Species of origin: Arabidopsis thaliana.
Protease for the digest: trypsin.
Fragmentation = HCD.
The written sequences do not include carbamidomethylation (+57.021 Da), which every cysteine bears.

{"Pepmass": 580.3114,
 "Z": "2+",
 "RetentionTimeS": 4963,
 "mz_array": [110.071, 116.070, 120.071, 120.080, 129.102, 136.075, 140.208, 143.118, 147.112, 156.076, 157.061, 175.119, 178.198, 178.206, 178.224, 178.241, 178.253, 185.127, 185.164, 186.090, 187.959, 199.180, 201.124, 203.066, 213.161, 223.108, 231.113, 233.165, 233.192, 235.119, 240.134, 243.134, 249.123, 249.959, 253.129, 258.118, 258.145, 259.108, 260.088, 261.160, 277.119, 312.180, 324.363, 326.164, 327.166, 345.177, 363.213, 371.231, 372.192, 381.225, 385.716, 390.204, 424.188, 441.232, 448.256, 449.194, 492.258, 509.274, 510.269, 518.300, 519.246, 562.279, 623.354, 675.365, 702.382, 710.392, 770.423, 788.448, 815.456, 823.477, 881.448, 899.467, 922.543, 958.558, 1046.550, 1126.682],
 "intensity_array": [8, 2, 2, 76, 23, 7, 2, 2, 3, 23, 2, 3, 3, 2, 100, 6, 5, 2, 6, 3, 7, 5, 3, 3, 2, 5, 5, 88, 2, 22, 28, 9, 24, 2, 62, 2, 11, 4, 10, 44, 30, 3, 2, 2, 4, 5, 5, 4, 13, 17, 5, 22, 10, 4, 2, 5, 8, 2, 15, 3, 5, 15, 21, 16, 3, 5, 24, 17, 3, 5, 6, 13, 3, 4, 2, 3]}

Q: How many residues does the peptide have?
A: The peptide is 9 residues long.

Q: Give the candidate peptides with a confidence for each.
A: LFEFLEKPH, 0.99

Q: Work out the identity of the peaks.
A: 110.071 = immonium H; 120.080 = immonium F; 156.076 = y1; 233.165 = a2; 235.119 = y2-H2O; 240.134 = int EK-H2O; 243.134 = int LE; 249.123 = int FE-CO; 253.129 = y2; 258.145 = int EK; 259.108 = int FE-H2O; 261.160 = b2; 277.119 = int FE; 312.180 = y5^2; 363.213 = y3-H2O; 371.231 = int LEK; 372.192 = b3-H2O; 381.225 = y3; 385.716 = y6^2; 390.204 = b3; 424.188 = int FEF; 441.232 = y7-H2O^2; 492.258 = y4-H2O; 510.269 = y4; 518.300 = int FLEK; 519.246 = int EFLE; 623.354 = y5; 770.423 = y6; 881.448 = y7-H2O; 899.467 = y7